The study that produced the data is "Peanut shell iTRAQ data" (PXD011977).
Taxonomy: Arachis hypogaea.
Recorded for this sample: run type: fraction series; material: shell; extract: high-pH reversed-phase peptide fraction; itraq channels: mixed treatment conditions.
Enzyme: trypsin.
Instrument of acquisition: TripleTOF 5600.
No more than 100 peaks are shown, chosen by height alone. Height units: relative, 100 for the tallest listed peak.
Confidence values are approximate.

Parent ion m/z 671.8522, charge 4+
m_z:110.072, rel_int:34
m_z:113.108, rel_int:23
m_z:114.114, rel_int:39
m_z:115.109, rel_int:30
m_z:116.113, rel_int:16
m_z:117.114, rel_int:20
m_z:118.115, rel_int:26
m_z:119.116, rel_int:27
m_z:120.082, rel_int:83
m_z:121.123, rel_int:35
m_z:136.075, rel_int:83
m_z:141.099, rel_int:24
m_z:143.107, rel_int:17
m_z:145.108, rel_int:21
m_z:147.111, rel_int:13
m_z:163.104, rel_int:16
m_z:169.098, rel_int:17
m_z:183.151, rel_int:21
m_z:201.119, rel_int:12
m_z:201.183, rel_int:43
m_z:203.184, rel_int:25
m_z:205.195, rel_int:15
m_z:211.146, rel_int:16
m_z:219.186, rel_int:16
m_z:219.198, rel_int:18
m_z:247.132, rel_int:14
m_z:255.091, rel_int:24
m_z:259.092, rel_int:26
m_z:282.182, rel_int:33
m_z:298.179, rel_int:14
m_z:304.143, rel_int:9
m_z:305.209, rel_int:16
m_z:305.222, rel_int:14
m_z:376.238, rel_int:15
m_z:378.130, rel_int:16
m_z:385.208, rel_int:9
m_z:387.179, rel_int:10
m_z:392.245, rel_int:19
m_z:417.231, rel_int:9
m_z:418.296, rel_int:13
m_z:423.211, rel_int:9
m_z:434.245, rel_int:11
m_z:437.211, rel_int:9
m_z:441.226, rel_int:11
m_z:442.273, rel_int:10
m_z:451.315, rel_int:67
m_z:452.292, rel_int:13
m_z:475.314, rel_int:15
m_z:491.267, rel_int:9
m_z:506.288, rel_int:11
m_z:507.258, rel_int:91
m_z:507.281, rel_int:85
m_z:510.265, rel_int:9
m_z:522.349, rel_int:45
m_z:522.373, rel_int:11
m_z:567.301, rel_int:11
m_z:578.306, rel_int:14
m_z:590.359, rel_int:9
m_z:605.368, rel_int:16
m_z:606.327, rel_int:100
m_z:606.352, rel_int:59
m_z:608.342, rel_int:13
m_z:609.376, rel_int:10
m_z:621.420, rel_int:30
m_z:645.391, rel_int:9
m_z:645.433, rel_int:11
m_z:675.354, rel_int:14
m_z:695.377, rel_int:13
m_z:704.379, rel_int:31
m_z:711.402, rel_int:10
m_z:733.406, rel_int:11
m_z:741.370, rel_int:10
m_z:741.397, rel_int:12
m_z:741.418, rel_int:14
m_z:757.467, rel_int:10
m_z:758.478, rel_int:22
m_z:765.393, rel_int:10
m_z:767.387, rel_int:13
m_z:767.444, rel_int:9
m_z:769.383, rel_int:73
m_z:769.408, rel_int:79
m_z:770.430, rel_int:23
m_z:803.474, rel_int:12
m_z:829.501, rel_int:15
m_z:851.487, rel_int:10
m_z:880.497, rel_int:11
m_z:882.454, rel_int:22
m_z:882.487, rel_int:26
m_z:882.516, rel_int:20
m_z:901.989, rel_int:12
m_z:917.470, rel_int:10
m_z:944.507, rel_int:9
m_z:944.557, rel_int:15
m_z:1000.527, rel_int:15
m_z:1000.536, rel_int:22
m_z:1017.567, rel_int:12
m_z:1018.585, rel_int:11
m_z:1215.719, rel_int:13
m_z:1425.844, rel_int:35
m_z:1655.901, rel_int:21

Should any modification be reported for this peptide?
Yes. Mods: an iTRAQ 8-plex tag on the N-terminus and an iTRAQ 8-plex tag on K19.

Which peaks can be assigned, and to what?
y1 +K[iTRAQ8plex] 451.315 | y2 +A 522.349 | y3 +V 621.420 | y4 +H 758.478 | y6 +DA 944.557 | y9 +SAL 1215.719 | y9^2 608.342 | y11 +PL 1425.844 | y13 +DD 1655.901 | y14^2 +F 901.989 | b1 +[iTRAQ8plex]-S 392.245 | b2 +D 507.281 | b3 +V 606.352 | b4 +Y 769.408 | b5 +I 882.487 | internal PLS 298.179 | internal FDD 378.130 | imm. H 110.072 | imm. Y 136.075 | reporter ion 113.108 | reporter ion 114.114 | reporter ion 115.109 | reporter ion 116.113 | reporter ion 117.114 | reporter ion 118.115 | reporter ion 119.116 | reporter ion 121.123

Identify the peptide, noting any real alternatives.
  [iTRAQ8plex]-SDVYIFDDPLSALDAHVAK[iTRAQ8plex], 0.99